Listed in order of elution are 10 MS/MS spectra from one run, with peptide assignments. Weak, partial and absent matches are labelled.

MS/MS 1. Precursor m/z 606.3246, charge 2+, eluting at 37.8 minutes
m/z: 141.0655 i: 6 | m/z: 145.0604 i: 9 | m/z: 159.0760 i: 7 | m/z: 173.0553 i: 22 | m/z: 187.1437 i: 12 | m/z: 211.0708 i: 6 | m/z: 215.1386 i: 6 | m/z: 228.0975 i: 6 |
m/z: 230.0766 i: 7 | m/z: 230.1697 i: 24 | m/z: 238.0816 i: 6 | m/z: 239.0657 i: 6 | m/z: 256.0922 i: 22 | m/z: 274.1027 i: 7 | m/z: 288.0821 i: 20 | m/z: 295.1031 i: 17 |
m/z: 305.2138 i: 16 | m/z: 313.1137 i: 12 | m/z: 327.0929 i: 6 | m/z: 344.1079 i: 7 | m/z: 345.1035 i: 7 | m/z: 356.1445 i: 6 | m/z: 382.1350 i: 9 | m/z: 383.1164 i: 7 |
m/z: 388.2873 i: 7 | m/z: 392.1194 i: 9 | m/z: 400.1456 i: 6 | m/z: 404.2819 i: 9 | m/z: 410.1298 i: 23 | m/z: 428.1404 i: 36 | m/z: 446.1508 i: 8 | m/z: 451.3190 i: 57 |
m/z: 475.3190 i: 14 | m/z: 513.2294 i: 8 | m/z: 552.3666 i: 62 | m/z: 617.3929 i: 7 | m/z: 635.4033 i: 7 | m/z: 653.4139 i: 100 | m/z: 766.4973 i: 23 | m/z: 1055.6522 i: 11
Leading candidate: DGDGTITTK(tmtpro) - 0.99
Matched intensity: 69%
Fragment matches: 653.41 is y3; 552.37 is y2; 451.32 is y1; 428.14 is b5-18; 766.50 is y4; 173.06 is b2; 256.09 is internal DGT-18; 288.08 is b3; 305.21 is tag ion; 187.14 is internal TI-28; 145.06 is a2; 446.15 is b5; 274.10 is internal DGT; 230.08 is internal GDG; 635.40 is y3-18; 159.08 is internal GT; 345.10 is b4; 327.09 is b4-18; 141.07 is internal GT-18; 215.14 is internal TI

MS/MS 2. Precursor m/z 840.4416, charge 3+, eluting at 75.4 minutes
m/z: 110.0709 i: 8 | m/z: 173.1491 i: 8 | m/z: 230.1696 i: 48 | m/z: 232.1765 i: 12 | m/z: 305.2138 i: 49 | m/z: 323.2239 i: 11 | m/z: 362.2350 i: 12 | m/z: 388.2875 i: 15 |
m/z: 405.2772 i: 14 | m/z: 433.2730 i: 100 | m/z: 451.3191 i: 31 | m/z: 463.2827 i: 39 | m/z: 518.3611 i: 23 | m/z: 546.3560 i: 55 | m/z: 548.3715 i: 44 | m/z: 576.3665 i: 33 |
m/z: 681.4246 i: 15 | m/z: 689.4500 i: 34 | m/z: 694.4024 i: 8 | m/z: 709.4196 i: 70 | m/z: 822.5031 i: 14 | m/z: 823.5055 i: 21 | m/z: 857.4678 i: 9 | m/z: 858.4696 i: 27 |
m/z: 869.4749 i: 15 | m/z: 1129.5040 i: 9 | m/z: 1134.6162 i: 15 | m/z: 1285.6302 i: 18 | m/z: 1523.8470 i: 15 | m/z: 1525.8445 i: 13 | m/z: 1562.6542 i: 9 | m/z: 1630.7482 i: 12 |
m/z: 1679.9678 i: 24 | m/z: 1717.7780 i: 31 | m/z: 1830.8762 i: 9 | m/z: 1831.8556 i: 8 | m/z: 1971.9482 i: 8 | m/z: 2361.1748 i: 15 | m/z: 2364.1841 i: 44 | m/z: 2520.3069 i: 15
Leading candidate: (tmtpro)-GTILISSEEGETEANNPK(tmtpro), carrying a sodium ion in place of a proton (+21.982 Da) at an undetermined site - 0.90
From protein: SUMO-activating enzyme subunit 2 (Uba2, Q9Z1F9)
Fragment matches: 305.21 is tag ion; 548.37 is y2; 463.28 is b2; 689.45 is b4; 576.37 is b3; 451.32 is y1; 1717.78 is y13; 1285.63 is y9; 1630.75 is y12; 362.24 is b1; 1830.88 is y14; 1971.95 is b16

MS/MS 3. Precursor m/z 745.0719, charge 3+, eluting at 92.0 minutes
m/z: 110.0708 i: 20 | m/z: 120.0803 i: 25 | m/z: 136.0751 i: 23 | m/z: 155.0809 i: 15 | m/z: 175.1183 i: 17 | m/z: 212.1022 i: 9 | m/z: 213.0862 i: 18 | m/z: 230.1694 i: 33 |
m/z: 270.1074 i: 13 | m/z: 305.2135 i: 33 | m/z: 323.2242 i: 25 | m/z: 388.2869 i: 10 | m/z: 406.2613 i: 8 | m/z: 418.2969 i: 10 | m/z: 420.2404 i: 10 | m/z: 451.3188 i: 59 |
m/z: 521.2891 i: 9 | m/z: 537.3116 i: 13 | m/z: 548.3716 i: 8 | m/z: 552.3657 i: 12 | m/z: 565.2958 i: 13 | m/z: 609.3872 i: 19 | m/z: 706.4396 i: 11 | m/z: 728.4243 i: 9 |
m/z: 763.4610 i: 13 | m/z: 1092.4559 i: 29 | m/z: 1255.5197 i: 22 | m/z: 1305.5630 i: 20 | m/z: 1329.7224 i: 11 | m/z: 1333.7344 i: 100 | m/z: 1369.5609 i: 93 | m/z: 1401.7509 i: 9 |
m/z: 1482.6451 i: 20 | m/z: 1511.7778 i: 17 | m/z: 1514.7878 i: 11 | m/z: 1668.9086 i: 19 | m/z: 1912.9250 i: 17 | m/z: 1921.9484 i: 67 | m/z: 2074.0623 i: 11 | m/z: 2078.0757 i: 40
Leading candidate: (tmtpro)-MEPAVSSQAAIEELK(tmtpro) with a sodium ion in place of a proton (+21.982 Da) (unlocalised) - 0.25 or (tmtpro)-DAK(tmtpro)C(cam)HLQPRSQER - 0.05 or another sequence or form - 0.70
The fragments do not clearly separate these candidates.
Fragment matches (best match): 451.32 is y1; 305.21 is tag ion; 1668.91 is y13; 537.31 is a2; 565.30 is b2; 1401.75 is y10

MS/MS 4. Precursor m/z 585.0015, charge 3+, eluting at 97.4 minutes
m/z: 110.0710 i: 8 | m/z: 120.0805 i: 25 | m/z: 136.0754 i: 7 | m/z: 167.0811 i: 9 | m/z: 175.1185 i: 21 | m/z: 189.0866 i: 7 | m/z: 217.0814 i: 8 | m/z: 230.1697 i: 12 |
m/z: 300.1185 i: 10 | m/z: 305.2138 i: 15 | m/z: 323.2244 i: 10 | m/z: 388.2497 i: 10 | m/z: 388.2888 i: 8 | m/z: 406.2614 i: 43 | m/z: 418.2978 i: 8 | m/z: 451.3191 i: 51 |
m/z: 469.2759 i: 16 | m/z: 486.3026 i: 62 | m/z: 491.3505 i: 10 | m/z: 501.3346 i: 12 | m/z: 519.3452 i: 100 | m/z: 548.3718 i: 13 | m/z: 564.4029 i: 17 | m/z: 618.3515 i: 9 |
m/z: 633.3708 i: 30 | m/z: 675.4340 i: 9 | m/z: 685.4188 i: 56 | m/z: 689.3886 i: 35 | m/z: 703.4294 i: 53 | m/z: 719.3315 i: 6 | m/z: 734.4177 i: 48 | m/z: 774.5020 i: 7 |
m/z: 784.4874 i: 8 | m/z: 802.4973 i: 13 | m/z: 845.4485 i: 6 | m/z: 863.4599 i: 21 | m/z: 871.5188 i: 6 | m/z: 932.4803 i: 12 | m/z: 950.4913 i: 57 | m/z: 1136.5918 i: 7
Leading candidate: (tmtpro)-TLPSVSETFPTLR isolated at M+1 - 0.99
Matched intensity: 75% | From protein: Tetratricopeptide repeat domain 13 (Ttc13, A0A1L1SSC7)
Fragment matches: 519.35 is b2; 486.30 is y4; 950.49 is y8; 685.42 is b4-18; 703.43 is b4; 734.42 is y6; 406.26 is b1; 633.37 is y5; 120.08 is imm F; 863.46 is y7; 175.12 is y1; 469.28 is y4-17; 305.21 is tag ion; 802.50 is b5; 932.48 is y8-18; 501.33 is b2-18; 491.35 is a2; 675.43 is a4; 217.08 is internal SE; 784.49 is b5-18; 1136.59 is y10; 774.50 is a5; 189.09 is internal SE-28; 871.52 is b6-18; 845.45 is y7-18

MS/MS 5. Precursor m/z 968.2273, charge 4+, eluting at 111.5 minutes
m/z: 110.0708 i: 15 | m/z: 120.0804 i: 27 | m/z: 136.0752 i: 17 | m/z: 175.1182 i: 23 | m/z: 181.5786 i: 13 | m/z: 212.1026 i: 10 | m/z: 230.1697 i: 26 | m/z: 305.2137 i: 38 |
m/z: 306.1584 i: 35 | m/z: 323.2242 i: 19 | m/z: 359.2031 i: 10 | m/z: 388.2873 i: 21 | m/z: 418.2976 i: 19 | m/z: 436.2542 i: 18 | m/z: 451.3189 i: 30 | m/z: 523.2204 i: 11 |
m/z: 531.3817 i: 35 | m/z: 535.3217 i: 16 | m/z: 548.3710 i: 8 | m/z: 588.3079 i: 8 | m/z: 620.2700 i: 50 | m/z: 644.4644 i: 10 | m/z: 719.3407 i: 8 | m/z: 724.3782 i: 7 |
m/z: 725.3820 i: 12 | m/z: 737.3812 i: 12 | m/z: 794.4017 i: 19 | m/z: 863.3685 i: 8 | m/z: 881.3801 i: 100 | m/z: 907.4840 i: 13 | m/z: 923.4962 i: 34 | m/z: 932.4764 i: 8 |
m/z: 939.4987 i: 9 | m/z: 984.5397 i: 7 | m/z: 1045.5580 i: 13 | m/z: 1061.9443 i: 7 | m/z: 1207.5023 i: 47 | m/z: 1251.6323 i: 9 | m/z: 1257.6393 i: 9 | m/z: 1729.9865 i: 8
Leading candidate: (tmtpro)-MVSN(deam)GIVEDYK(tmtpro)PPFYDVVPNDPSFEDMR - 0.90
Matched intensity: 62% | From protein: Activin receptor type-1 (Acvr1, P37172)
Fragment matches: 881.38 is y7; 620.27 is internal PPFYD; 1207.50 is y10; 305.21 is tag ion; 306.16 is y2; 923.50 is b11^2; 120.08 is imm F; 175.12 is y1; 794.40 is b5; 436.25 is b1; 136.08 is imm Y; 535.32 is b2; 907.48 is b6; 737.38 is b4; 523.22 is internal PFYD; 212.10 is internal PN; 863.37 is y7-18; 719.34 is internal PPFYDV

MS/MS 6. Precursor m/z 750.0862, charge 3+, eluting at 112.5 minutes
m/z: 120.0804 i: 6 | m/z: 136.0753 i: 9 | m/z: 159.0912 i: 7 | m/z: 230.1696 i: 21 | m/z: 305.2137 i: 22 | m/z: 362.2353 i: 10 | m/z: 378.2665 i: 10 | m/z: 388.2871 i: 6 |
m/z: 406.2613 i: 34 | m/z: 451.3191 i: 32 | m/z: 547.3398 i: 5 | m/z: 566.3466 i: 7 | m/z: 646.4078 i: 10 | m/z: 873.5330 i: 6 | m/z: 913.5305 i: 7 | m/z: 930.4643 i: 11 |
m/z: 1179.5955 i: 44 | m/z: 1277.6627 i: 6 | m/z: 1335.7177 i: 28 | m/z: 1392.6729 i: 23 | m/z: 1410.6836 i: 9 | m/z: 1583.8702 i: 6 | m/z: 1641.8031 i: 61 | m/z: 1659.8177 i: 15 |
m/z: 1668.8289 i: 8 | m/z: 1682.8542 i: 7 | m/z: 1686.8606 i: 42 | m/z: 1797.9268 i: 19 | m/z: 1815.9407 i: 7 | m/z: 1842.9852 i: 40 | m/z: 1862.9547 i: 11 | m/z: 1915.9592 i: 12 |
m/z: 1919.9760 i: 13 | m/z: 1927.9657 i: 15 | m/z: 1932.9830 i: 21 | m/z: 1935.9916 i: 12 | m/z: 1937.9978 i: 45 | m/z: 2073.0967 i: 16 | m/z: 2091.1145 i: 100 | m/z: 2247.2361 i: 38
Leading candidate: (tmtpro)-TPAGLQVLNDYLADK(tmtpro) plus a sodium ion in place of a proton (+21.982 Da), site not determined - 0.35 or another sequence or form - 0.65
Fragment matches: 1842.99 is y14; 406.26 is b1; 451.32 is y1; 1335.72 is b10; 305.21 is tag ion; 1797.93 is b14; 378.27 is a1; 136.08 is imm Y; 913.53 is y5; 566.35 is y2; 1277.66 is y8

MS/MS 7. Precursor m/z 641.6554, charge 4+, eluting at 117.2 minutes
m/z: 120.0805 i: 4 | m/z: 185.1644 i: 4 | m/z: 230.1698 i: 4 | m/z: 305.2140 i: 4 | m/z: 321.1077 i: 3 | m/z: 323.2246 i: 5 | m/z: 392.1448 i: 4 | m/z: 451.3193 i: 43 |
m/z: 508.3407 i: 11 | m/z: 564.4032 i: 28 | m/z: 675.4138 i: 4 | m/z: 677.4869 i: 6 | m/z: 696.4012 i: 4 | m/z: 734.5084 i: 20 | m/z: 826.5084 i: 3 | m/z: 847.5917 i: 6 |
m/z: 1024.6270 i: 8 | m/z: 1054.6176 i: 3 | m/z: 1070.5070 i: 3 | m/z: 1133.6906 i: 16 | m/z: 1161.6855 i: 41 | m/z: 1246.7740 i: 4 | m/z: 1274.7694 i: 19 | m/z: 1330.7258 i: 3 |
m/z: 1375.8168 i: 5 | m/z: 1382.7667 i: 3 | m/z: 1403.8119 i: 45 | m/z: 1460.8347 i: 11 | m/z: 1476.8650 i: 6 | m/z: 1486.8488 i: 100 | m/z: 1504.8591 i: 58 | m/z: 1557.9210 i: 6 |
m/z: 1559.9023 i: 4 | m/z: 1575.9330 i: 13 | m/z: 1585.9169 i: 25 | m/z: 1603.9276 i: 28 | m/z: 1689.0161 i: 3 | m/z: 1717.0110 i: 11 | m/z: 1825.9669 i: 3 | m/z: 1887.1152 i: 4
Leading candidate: (tmtpro)-ILIDSIQRAGDNILAVLK(tmtpro) isolated at M+3 - 0.65 or another sequence or form - 0.35
Fragment matches: 1486.85 is b11; 451.32 is y1; 564.40 is y2; 734.51 is y4; 847.59 is y5; 1246.77 is y9; 305.21 is tag ion

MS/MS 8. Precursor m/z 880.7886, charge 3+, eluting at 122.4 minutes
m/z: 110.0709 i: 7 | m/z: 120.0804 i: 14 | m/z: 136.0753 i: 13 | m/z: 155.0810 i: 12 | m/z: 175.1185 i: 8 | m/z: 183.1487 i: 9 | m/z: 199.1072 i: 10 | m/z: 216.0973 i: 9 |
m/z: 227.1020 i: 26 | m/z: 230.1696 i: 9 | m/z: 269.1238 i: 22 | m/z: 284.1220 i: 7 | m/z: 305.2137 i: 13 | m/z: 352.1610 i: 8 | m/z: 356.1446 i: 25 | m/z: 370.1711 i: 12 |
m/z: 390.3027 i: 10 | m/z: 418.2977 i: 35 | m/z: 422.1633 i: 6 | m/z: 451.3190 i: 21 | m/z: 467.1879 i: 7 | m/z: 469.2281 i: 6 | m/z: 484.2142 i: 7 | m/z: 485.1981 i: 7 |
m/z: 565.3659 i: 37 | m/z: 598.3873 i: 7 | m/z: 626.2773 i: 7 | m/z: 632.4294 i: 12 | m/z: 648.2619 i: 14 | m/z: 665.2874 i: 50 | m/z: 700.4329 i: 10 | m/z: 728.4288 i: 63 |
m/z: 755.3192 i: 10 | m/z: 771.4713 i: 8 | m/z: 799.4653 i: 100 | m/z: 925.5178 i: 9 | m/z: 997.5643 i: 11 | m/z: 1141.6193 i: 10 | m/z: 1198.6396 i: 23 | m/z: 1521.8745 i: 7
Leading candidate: (tmtpro)-LFYAPTSGGPEELVPIPGNTNY - 0.90
Matched intensity: 80% | From protein: Collagen alpha-1(XII) chain (Col12a1, Q60847) | Peptide ends: one end was not made by the enzyme
Fragment matches: 799.47 is b4; 728.43 is b3; 665.29 is y6; 565.37 is b2; 418.30 is b1; 227.10 is internal PE; 356.14 is internal PEE; 1198.64 is b9; 269.12 is internal PGN; 648.26 is y6-17; 120.08 is imm F; 136.08 is imm Y; 305.21 is tag ion; 370.17 is internal PGNT; 155.08 is internal GP; 997.56 is b6; 390.30 is a1; 700.43 is a3; 1141.62 is b8; 199.11 is internal PT; 216.10 is internal NT; 771.47 is a4; 484.21 is internal PGNTN; 284.12 is internal GPE; 469.23 is internal PEEL

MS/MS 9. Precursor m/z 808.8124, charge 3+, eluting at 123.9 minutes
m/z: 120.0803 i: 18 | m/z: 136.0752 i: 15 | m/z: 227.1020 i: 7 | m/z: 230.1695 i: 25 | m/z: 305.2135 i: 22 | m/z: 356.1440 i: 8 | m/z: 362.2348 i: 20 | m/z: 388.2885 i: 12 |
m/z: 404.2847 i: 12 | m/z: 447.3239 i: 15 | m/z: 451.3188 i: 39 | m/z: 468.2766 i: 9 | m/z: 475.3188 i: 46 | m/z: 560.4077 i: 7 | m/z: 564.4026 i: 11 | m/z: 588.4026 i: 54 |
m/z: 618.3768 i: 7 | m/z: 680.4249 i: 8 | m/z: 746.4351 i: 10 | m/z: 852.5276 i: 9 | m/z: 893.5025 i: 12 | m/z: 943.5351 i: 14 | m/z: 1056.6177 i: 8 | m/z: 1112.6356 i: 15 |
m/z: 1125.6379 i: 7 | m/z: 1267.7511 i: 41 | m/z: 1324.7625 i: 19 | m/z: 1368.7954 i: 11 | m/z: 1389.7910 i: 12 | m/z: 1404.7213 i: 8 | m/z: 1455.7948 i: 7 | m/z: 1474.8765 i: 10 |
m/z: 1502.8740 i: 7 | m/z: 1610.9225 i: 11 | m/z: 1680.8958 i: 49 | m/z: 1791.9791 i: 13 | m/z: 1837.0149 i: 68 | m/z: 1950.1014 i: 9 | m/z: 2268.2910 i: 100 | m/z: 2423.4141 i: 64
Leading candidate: no reliable match

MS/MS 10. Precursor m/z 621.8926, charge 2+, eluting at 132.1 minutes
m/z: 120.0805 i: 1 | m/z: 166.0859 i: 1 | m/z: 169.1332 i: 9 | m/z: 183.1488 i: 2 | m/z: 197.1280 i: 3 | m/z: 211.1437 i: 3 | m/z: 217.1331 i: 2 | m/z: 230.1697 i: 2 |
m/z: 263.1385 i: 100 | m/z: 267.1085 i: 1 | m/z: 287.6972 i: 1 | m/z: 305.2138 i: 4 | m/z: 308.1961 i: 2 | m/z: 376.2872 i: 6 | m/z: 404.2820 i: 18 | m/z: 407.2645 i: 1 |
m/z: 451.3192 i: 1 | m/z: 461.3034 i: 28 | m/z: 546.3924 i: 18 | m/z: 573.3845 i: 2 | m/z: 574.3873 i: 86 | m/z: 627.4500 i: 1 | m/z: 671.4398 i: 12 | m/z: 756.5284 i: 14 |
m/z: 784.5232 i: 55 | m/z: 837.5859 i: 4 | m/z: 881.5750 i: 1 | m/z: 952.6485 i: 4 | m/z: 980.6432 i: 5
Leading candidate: (tmtpro)-VGLPLPVPF - 0.99
Matched intensity: 96% | From protein: Epidermal growth factor receptor kinase substrate 8-like protein 2 (Eps8l2, Q99K30) | Peptide ends: one end was not made by the enzyme
Fragment matches: 263.14 is y2; 574.39 is b3; 784.52 is b5; 461.30 is b2; 546.39 is a3; 404.28 is b1; 756.53 is a5; 671.44 is b4; 169.13 is internal PV-28; 376.29 is a1; 980.64 is b7; 305.21 is tag ion; 952.65 is a7; 211.14 is internal LP; 197.13 is internal PV; 183.15 is internal LP-28; 308.20 is internal PLP; 166.09 is y1; 881.58 is b6; 120.08 is imm F; 407.26 is internal PLPV

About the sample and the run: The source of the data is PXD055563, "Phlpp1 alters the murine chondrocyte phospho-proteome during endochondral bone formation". The sample was prepared from Mus musculus. Recorded for this sample: material: chondrocytes; extract: total protein (unenriched); fraction: 10. Digestion was done with trypsin. MS/MS acquired on Orbitrap Fusion Lumos.